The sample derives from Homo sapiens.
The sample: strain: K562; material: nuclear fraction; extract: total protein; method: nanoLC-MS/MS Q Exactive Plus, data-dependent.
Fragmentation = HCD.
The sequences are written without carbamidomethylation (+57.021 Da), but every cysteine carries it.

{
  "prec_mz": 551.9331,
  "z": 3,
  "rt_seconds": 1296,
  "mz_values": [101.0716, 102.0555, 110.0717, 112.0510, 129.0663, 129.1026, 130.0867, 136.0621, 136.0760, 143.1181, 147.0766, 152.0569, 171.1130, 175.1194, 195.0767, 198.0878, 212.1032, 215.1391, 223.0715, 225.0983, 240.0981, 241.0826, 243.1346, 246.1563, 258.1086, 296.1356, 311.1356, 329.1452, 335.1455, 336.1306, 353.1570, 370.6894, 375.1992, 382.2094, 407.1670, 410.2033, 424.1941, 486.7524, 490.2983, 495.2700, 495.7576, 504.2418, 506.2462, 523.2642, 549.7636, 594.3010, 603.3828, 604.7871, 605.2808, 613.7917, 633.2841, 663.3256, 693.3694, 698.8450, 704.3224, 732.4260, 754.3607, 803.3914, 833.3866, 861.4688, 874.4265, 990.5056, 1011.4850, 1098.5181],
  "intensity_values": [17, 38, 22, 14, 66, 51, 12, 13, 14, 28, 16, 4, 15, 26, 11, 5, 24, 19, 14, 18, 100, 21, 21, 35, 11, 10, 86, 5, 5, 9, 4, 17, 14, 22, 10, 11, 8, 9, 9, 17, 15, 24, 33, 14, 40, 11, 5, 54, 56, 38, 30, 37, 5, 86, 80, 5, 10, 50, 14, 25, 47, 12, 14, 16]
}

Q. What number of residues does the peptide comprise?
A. 15 residues long.

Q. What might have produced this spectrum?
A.
1. EQAVQSHAVAEEEAR	99%

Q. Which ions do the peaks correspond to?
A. 175.1194 -> y1, 246.1563 -> y2, 375.1992 -> y3, 504.2418 -> y4, 633.2841 -> y5, 704.3224 -> y6, 803.3914 -> y7, 874.4265 -> y8, 1011.4850 -> y9, 506.2462 -> y9++, 1098.5181 -> y10, 549.7636 -> y10++, 613.7917 -> y11++, 663.3256 -> y12++, 698.8450 -> y13++, 258.1086 -> b2, 329.1452 -> b3, 604.7871 -> y11-H2O++, 605.2808 -> y11-NH3++, 754.3607 -> y14-NH3++, 240.0981 -> b2-H2O, 241.0826 -> b2-NH3, 311.1356 -> b3-H2O, 410.2033 -> b4-H2O, 833.3866 -> b8-H2O, 102.0555 -> a1, 143.1181 -> internal-AV-CO, 171.1130 -> internal-AV, 225.0983 -> internal-SH, 296.1356 -> internal-SHA, 335.1455 -> internal-QSH-H2O, 353.1570 -> internal-QSH, 424.1941 -> internal-QSHA, 101.0716 -> imm Q, 110.0717 -> imm H

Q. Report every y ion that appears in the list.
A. y1, y2, y3, y4, y5, y6, y7, y8, y9, y10, y11, y12 and y13.

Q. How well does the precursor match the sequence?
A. The expected m/z is 551.9324, making the error +1.2 ppm.

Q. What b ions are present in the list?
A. b2 and b3.